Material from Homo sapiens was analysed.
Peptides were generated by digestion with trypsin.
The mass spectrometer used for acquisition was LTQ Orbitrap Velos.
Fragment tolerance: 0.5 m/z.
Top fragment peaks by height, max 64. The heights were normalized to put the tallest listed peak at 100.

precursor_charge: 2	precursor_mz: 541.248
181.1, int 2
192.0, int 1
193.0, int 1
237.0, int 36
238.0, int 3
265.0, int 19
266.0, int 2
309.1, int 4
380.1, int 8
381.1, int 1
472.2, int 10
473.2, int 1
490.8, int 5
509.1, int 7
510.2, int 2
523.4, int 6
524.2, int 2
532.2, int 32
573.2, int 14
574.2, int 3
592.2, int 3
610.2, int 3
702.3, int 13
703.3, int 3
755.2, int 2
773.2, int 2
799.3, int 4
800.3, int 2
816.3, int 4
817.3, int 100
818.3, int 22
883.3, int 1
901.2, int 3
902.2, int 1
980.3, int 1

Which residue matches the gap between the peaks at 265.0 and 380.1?
Measured gap 115.1 versus residue mass 115.0: a match to aspartate (D).

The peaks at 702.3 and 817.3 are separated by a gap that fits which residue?
The difference is 115.0, which corresponds to aspartate (D), residue mass 115.0.

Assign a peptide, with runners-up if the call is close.
1) TYDETYQR[+6.0201] - almost certain, 99%

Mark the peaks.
{"y1": 181.1, "y2": 309.1, "y3": 472.2, "y4": 573.2, "y5": 702.3, "y6": 817.3, "y7++": 490.8, "b2": 265.0, "b3": 380.1, "b4": 509.1, "b5": 610.2, "b7": 901.2, "y6-H2O": 799.3, "b5-H2O": 592.2, "b6-H2O": 755.2, "b7-H2O": 883.3, "a2": 237.0, "precursor-H2O++": 532.2, "b3 isotope": 381.1, "y3 isotope": 473.2, "b4 isotope": 510.2, "y4 isotope": 574.2, "y5 isotope": 703.3, "y6 isotope": 818.3, "b7 isotope": 902.2}

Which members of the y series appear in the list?
y1, y2, y3, y4, y5, y6 and y7.

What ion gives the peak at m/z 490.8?
The ion observed at m/z 490.8 is y7++. It represents the last 7 residues (YDETYQR), charge 2+.

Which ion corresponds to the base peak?
The m/z 817.3 peak is y6, meaning the last 6 residues (DETYQR), charge 1+.

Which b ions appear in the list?
b2, b3, b4, b5 and b7.